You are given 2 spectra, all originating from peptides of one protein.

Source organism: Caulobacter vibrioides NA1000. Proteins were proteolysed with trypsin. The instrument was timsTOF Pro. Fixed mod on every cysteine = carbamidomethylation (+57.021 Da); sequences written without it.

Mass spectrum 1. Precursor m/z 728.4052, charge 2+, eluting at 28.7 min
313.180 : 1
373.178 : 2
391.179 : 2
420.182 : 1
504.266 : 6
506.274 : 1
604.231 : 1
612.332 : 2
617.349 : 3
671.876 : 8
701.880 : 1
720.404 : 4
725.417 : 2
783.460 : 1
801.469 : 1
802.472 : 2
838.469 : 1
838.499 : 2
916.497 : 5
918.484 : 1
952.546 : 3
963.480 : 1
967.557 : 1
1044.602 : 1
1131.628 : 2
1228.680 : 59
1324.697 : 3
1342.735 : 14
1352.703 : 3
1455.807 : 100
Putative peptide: LNPSKDALIIEDK - confident, 99%
What each peak is:
ion	m/z
y3 +EDK	391.179
y4 +I	504.266
y5 +I	617.349
y7 +AL	801.469
y8 +D	916.497
y9 +K	1044.602
y10 +S	1131.628
y11 +P	1228.680
y12 +N	1342.735
b9	952.546
y7-H2O	783.460
y12-H2O	1324.697
parent	1455.807
int PSKDAL	612.332

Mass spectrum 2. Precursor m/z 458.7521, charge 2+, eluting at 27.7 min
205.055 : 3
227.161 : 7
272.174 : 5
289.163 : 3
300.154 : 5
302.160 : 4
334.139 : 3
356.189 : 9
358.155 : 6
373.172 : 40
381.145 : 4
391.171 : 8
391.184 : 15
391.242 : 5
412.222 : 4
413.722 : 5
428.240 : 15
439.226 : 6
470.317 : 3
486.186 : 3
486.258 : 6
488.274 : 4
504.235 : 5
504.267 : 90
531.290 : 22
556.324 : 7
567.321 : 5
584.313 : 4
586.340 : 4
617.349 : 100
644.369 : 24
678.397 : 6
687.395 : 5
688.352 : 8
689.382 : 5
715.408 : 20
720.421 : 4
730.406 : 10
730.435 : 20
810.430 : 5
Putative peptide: DALIIEDK - probable, 95%
What each peak is:
ion	m/z
y3 +EDK	391.184
y4 +I	504.267
y5 +I	617.349
y6 +L	730.435
b3 +DAL	300.154
y3-H2O	373.172
y4-H2O	486.258

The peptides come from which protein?
Lipoprotein (CCNA_02747, A0A0H3CD03).

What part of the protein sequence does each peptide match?
LNPSKDALIIEDK (210-222), DALIIEDK (215-222).

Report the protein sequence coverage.
5% coverage, from 13 of 270 residues.